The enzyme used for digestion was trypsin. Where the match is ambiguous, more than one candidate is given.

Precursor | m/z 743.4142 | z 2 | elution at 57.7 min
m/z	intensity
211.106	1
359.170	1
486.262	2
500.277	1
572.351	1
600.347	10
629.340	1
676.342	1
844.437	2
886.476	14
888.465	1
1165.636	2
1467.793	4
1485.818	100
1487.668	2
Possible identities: {"KLNMLPIEC(cam)IVR": "very likely, 90%"}
Mods: carbamidomethylation on C9
Monoisotopic mass: 1484.8207 Da
Precursor error: -4.6 ppm
Share of listed intensity explained: 18%
Bonds covered: 3 of 11
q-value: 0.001
Order taken from the database: K1-M4, P6-I7, E8-R12
Interpreted peaks: 500.277 y8²⁺ | 600.347 b5 | 676.342 y5 | 886.476 y7